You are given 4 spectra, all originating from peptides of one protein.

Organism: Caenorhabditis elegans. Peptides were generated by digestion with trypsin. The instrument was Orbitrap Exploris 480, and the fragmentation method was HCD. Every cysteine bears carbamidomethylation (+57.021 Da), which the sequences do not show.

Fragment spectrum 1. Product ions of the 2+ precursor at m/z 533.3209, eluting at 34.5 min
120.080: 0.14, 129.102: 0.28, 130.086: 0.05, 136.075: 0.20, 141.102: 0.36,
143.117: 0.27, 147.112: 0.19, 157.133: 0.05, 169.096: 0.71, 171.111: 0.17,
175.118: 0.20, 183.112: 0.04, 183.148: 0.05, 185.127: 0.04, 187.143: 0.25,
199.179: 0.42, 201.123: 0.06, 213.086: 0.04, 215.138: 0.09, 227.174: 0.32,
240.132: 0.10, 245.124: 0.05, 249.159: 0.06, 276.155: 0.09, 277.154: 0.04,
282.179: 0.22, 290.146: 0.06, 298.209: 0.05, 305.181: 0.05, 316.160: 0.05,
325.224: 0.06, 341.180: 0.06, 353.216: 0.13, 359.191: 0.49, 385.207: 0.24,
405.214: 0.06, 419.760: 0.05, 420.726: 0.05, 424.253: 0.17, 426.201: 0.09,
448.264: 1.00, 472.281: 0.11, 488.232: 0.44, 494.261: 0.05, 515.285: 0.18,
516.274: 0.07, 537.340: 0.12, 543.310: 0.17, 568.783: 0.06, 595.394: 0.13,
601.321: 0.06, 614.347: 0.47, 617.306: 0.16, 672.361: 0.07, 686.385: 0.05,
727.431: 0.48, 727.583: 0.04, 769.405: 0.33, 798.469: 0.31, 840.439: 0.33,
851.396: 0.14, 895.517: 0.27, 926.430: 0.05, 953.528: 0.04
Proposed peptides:
1. VAPAIAALPDK (99%)
Fragment ions:
| m/z | ion |
|---|---|
| 448.264 | y9^2 |
| 359.191 | y3 |
| 727.431 | y7 |
| 614.347 | y6 |
| 798.469 | y8 |
| 129.102 | y1-H2O |
| 895.517 | y9 |
| 143.117 | a2 |
| 282.179 | int PAI |
| 147.112 | y1 |
| 424.253 | int PAIAA |
| 543.310 | y5 |
| 171.111 | b2 |
| 353.216 | int APAI |
| 537.340 | int PAIAAL |
| 240.132 | int APA |
| 341.180 | y3-H2O |
| 130.086 | y1-NH3 |

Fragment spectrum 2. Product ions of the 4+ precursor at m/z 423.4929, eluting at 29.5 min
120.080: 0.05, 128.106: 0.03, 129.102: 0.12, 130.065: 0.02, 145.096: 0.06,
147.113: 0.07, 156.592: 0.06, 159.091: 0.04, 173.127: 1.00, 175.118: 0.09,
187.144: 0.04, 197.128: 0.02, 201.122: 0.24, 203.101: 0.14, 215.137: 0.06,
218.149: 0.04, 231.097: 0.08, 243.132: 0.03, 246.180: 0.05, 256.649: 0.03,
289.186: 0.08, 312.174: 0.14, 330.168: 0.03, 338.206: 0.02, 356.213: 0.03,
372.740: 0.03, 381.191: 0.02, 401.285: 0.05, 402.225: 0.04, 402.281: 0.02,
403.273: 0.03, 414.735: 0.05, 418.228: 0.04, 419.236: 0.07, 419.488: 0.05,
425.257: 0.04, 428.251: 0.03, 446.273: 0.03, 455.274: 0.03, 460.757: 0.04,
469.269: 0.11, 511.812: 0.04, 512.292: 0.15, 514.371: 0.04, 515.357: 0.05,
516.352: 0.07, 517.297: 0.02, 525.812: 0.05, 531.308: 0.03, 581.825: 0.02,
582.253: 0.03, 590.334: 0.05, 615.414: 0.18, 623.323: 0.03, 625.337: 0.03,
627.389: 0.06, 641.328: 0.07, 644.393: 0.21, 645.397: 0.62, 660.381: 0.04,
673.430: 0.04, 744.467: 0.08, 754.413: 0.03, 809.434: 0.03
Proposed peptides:
1. KGWQRPLALESLHR (99%)
Fragment ions:
| m/z | ion |
|---|---|
| 512.292 | y4 |
| 312.174 | y2 |
| 469.269 | b8^2 |
| 175.118 | y1 |
| 419.236 | prec-NH3^4 |
| 641.328 | y5 |
| 156.592 | y2^2 |
| 590.334 | b10^2 |
| 419.488 | prec-NH3^4+i |
| 525.812 | b9^2 |
| 460.757 | b8-NH3^2 |
| 425.257 | y3 |
| 660.381 | y11^2 |
| 159.091 | imm. W |
| 256.649 | y4^2 |
| 623.323 | y5-H2O |
| 625.337 | b11-NH3^2 |
| 754.413 | y6 |
| 581.825 | b10-NH3^2 |
| 517.297 | b9-NH3^2 |

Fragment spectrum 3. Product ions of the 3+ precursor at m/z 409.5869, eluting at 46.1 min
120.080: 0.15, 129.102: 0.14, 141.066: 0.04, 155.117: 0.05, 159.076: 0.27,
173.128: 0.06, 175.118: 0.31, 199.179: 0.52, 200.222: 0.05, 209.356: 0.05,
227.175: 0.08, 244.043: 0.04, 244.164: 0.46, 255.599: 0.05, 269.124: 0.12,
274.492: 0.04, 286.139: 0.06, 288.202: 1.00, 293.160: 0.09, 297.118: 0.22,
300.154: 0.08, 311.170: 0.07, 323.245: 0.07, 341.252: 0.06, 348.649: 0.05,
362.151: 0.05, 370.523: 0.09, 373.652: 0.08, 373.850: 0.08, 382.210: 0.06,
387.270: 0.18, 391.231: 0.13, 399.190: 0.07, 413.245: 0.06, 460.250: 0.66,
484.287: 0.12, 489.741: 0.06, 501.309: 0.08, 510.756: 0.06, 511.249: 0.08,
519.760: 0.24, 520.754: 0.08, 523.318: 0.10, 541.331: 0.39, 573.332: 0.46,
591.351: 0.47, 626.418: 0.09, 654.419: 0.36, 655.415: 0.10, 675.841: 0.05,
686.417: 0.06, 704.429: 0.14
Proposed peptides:
1. KLVEALLGDLR (99%)
Fragment ions:
| m/z | ion |
|---|---|
| 288.202 | y2 |
| 460.250 | y4 |
| 199.179 | int LL-CO |
| 573.332 | y5 |
| 541.331 | b5 |
| 654.419 | b6 |
| 175.118 | y1 |
| 523.318 | b5-H2O |
| 626.418 | a6 |
| 227.175 | int LL |
| 300.154 | int VEA |
| 323.245 | b3-H2O |
| 686.417 | y6 |
| 286.139 | int LGD |
| 341.252 | b3 |

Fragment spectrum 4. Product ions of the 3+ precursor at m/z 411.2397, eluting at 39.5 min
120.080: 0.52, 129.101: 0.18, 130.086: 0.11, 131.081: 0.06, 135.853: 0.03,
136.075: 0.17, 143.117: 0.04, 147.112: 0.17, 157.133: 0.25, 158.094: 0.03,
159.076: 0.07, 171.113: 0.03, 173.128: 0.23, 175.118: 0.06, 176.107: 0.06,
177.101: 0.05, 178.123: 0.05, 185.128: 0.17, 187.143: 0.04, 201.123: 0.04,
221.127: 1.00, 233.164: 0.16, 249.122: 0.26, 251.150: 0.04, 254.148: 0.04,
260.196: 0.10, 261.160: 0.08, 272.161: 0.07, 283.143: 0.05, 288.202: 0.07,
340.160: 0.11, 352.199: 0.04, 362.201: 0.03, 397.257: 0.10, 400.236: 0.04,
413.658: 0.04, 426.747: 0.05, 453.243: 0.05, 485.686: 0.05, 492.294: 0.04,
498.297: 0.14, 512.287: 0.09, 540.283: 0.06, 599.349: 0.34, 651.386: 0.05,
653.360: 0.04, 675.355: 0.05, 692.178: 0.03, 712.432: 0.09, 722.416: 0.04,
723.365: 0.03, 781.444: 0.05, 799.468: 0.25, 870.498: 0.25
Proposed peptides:
1. TFIASITTHIK (99%)
Fragment ions:
| m/z | ion |
|---|---|
| 221.127 | a2 |
| 120.080 | imm. F |
| 599.349 | y5 |
| 249.122 | b2 |
| 799.468 | y7 |
| 157.133 | int IA-CO |
| 870.498 | y8 |
| 173.128 | int SI-CO |
| 129.101 | y1-H2O |
| 185.128 | int IA |
| 147.112 | y1 |
| 233.164 | int FI-CO |
| 498.297 | y4 |
| 130.086 | y1-NH3 |
| 340.160 | int TTH |
| 260.196 | y2 |
| 397.257 | y3 |
| 712.432 | y6 |
| 261.160 | int FI |
| 159.076 | int AS |
| 272.161 | int IAS |
| 131.081 | int AS-CO |
| 453.243 | int ITTH |
| 781.444 | y7-H2O |
| 426.747 | y8-H2O^2 |
| 400.236 | y7^2 |
| 492.294 | y9^2 |
| 251.150 | int HI |
| 254.148 | int IAS-H2O |
| 352.199 | int THI |
| 201.123 | int SI |
| 362.201 | b3 |

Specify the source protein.
Monensin-resistant homolog 2 (mon-2, Q19338).